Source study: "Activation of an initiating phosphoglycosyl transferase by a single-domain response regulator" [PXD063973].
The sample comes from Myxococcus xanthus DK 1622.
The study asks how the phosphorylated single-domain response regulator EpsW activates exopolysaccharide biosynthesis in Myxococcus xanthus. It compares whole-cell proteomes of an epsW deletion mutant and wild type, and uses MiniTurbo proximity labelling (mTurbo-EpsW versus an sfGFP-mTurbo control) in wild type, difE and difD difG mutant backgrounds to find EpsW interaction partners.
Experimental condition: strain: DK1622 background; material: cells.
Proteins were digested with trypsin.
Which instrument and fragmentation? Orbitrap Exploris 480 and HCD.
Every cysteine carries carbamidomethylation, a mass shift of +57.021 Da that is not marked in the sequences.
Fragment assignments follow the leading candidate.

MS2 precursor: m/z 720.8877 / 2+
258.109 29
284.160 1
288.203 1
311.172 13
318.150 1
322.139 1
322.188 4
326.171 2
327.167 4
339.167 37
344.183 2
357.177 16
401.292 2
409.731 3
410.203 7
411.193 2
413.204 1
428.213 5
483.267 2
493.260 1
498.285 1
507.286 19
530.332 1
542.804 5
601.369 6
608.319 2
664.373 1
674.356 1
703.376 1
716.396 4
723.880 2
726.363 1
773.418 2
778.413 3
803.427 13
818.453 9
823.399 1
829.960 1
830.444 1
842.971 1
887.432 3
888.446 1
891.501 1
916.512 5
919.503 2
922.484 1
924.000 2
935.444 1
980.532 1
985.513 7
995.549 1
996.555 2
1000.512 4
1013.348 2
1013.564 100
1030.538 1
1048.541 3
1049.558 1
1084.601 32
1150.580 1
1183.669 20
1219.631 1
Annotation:
y2 +LR 288.203
y3 +L 401.292
y4 +E 530.332
y5 +A 601.369
y6 +D 716.396
y7 +S 803.427
y8 +L 916.512
y9 +P 1013.564
y9++ 507.286
y10 +A 1084.601
y10++ 542.804
y11 +V 1183.669
b2 +EQ 258.109
b3 +V 357.177
b4 +A 428.213
y9-H2O 995.549
y9-H2O++ 498.285
b3-H2O 339.167
b4-H2O 410.203
b4-NH3 411.193
internal PLSD 413.204
Likeliest peptide: EQVAPLSDAELLR 99%
Elemental formula: C62H105N17O22; Precursor mass error: -0.8 ppm; Share of listed intensity explained: 76%; Bond coverage: 10 of 12; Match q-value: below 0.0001; Residues whose order the peaks leave open: E1-Q2, L12-R13